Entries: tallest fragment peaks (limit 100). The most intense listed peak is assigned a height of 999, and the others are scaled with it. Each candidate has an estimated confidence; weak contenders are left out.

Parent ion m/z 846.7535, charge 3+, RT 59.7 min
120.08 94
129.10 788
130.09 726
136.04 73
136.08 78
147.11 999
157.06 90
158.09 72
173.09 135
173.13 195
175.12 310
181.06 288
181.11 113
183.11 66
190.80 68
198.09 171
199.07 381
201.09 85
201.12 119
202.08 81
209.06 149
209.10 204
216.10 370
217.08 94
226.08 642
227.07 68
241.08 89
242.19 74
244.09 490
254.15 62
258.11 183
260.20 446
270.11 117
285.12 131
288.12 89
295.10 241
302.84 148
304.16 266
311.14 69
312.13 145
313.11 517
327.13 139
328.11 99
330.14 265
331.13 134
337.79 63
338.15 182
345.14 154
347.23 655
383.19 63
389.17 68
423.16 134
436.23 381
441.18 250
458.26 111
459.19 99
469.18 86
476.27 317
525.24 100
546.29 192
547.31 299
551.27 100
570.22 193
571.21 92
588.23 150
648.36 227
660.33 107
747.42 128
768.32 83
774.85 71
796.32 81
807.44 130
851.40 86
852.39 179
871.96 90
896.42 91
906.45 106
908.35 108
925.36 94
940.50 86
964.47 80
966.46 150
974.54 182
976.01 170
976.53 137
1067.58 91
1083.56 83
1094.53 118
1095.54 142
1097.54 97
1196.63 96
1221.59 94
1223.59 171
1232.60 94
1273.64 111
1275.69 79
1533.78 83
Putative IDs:
1) ENSQEAHEAIRPSDINVTAESLK, almost certain, 99%
Formula: C105H172N32O41
Calculated monoisotopic mass: 2537.2358 Da
Error: +1.1 ppm
Share of listed intensity explained: 67%
Backbone bonds with an ion: 16 of 22
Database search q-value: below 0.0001
Source protein: DNA topoisomerase 1 (topA, B4EW25)
Protein positions: 359-381
Taxon: Proteus mirabilis
Precursor neutral mass: 2537.239 Da
Residues the ladder does not order: E1-N2, A9-R11, P12-D14, I15-N16
Annotated peaks:
| m/z | ion |
|---|---|
| 129.10 | y1-H2O |
| 130.09 | y1-NH3 |
| 147.11 | y1 |
| 173.09 | int(TA) |
| 173.13 | int(VT-CO) |
| 181.11 | int(AH-CO) |
| 183.11 | int(VT-H2O) |
| 199.07 | int(ES-H2O) |
| 201.09 | int(EA) |
| 201.12 | int(VT) |
| 202.08 | int(NS) |
| 209.10 | int(AH) |
| 216.10 | a2 |
| 217.08 | int(ES) |
| 226.08 | b2-H2O |
| 227.07 | b2-NH3 |
| 242.19 | y2-H2O |
| 244.09 | b2 |
| 258.11 | int(QE) |
| 260.20 | y2 |
| 270.11 | int(AES-H2O) |
| 288.12 | int(AES) |
| 312.13 | int(NSQ-H2O) |
| 313.11 | b3-H2O |
| 327.13 | int(SQE-H2O) |
| 330.14 | int(NSQ) |
| 331.13 | b3 |
| 338.15 | int(EAH) |
| 345.14 | int(SQE) |
| 347.23 | y3 |
| 389.17 | int(TAES) |
| 441.18 | b4-H2O |
| 458.26 | y4-H2O |
| 459.19 | b4 |
| 476.27 | y4 |
| 547.31 | y5 |
| 570.22 | b5-H2O |
| 588.23 | b5 |
| 648.36 | y6 |
| 747.42 | y7 |
| 796.32 | b7 |
| 807.44 | y15 2+ |
| 871.96 | y16 2+ |
| 896.42 | b16 2+ |
| 908.35 | b8-NH3 |
| 925.36 | b8 |
| 940.50 | y17 2+ |
| 974.54 | y9 |
| 976.01 | y18 2+ |
| 1095.54 | y20-H2O 2+ |
| 1273.64 | y12 |

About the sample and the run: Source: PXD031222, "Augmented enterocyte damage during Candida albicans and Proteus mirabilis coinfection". Species listed for the study: Candida albicans and Proteus mirabilis HI4320. Sample conditions: strain: HI4320; medium: KBM cell culture medium; treatment: none (unconditioned medium); time: 5 h. The peptides come from proteins digested with trypsin. The data come from Q Exactive HF.